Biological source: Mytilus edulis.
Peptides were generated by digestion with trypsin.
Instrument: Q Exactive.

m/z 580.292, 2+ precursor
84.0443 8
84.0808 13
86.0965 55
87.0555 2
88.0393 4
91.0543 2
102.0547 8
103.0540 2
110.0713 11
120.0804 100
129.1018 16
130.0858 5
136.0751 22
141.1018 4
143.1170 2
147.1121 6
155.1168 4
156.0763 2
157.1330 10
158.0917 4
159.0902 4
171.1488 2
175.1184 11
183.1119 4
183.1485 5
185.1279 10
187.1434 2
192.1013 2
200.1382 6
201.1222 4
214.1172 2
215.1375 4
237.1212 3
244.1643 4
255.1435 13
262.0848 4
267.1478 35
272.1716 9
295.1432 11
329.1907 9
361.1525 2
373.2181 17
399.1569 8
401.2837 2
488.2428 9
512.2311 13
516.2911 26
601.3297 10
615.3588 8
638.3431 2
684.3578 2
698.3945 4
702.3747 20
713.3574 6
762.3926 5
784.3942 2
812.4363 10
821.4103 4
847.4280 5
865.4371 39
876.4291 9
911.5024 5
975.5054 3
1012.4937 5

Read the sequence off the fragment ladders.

In neutral form, the 2+ precursor at m/z 580.292 has a mass of 1158.569 Da.

The y-ion series, read from the C-terminus, with a start of 19.018 (water plus a proton):
y1 175.1184: +156.1006 = R
y2 272.1716: +97.0532 = P
y3 373.2181: +101.0465 = T
y4 488.2428: +115.0247 = D
y5 601.3297: +113.0869 = L/I
y6 702.3747: +101.0450 = T
y7 865.4371: +163.0624 = Y
Step from the last y ion to MH+: 294.14 = tentatively F + F

What the steps support is {294.14}YTLDTPR; they leave the rest open. I and L are not distinguished.

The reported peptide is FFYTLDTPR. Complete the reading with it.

294.14 Da is FF, whose residues add up to 294.137.
Calculated mass 1158.571 Da; observed 1158.569 Da.

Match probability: 0.99
Fragment ions: {"175.1184": "y1+", "272.1716": "y2+", "373.2181": "y3+", "488.2428": "y4+", "601.3297": "y5+", "702.3747": "y6+", "865.4371": "y7+", "295.1432": "b2+", "158.0917": "y1-NH3+", "255.1435": "y2-NH3+", "684.3578": "y6-H2O+", "847.4280": "y7-H2O+", "267.1478": "a2+", "187.1434": "int(TL-CO)", "215.1375": "int(TL)", "86.0965": "immonium L/I", "88.0393": "immonium D", "120.0804": "immonium F", "136.0751": "immonium Y"}